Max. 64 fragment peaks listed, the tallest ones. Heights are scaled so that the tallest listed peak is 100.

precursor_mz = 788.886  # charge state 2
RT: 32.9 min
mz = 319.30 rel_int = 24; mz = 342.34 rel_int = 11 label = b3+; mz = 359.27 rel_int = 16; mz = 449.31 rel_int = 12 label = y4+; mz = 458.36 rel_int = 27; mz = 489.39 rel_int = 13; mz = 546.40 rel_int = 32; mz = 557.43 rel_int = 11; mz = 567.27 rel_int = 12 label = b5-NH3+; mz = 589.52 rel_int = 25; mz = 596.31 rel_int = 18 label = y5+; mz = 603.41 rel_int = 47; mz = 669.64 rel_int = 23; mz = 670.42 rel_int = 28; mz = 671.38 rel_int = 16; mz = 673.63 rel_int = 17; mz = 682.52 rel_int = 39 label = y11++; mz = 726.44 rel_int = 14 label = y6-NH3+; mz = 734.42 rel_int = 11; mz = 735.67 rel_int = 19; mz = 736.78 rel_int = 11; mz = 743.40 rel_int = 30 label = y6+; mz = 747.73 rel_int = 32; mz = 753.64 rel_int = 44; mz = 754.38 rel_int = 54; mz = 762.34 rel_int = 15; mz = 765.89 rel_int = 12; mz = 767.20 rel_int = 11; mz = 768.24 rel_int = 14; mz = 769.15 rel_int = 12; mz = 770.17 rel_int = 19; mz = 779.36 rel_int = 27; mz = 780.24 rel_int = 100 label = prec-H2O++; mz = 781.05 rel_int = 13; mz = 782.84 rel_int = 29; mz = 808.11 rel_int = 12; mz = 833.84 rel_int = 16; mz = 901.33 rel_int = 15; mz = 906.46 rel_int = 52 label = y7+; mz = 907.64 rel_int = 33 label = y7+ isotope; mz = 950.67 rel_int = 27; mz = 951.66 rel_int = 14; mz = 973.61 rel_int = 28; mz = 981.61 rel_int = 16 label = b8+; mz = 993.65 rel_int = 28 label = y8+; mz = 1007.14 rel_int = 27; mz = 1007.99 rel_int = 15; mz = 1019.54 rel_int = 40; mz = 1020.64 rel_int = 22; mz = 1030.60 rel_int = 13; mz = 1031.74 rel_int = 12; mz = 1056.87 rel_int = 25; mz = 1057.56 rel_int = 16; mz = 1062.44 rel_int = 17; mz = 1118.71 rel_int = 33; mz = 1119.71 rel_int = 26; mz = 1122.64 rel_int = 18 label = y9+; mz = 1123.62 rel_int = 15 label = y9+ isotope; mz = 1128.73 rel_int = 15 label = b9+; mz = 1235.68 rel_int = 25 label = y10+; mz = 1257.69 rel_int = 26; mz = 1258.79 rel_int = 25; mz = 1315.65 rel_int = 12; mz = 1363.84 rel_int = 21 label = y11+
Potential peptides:
1. NVQLESYFFNTSK | 0.99
Modifications: none | Formula: C72H105N17O23 | Calculated monoisotopic mass: 1575.7569 Da | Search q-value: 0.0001

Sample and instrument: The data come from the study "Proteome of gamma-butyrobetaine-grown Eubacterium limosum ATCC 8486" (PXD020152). Organism of origin: Eubacterium limosum. Experimental condition: strain: ATCC 8486; genome: CP019962.1; material: cells; treatment: gamma-butyrobetaine as growth substrate; dose: 50 mM; medium: defined anaerobic low salt medium. Proteins were proteolysed with trypsin. Instrument = Orbitrap Fusion. Low-resolution MS/MS; allow 0.5 m/z on fragment masses.